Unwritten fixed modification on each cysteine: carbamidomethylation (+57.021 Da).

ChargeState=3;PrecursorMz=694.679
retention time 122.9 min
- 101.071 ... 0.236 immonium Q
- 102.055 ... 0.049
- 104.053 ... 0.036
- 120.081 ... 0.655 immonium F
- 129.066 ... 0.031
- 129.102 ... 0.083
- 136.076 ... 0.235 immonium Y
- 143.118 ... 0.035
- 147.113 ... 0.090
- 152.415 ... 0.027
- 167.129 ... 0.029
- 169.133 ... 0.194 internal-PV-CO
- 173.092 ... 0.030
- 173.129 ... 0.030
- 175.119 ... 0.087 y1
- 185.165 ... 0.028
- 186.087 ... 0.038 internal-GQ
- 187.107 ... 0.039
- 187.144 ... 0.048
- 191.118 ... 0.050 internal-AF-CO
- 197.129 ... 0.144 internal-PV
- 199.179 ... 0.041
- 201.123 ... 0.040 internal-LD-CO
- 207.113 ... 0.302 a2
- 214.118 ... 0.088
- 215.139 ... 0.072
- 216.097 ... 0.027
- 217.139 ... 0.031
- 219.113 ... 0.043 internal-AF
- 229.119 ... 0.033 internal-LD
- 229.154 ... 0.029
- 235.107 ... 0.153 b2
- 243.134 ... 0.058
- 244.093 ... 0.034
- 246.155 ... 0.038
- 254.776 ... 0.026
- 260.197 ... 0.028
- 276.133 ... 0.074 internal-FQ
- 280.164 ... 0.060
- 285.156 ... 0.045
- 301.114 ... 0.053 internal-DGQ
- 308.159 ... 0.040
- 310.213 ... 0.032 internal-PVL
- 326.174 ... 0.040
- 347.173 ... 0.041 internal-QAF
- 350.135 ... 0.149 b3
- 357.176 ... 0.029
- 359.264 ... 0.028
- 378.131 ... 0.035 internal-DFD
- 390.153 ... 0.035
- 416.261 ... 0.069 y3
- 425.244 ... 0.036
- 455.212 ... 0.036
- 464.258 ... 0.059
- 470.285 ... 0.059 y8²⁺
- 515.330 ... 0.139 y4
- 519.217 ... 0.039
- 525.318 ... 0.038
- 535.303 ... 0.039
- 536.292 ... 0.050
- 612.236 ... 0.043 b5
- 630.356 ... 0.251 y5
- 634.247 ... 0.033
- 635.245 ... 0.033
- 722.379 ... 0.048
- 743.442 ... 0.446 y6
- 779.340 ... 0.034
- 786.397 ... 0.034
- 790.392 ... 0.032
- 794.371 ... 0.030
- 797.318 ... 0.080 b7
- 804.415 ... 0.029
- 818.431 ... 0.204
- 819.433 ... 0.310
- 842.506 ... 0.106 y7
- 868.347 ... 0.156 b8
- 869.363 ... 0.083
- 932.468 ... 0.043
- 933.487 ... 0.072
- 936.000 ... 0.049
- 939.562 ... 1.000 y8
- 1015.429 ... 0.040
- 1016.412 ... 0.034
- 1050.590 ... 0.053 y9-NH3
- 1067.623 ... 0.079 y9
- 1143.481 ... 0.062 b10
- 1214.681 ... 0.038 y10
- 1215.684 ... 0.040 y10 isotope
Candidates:
1. AYDFDGQAFQPVLDVLQR, 99%
Modified residues: none; Matched intensity: 66%; Backbone bonds with an ion: 13 of 17; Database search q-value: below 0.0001; Precursor neutral mass: 2081.015 Da; Order not fixed by the main ion series: A1-Y2, F4-D5, G6-Q7, L16-Q17

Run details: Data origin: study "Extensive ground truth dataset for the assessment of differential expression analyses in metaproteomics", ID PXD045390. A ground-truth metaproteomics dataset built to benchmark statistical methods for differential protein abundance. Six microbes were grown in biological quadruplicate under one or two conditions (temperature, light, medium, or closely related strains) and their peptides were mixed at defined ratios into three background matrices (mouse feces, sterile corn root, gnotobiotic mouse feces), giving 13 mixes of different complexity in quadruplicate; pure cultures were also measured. Protease for the digest: trypsin. Run on Orbitrap Exploris 480, fragmented with HCD.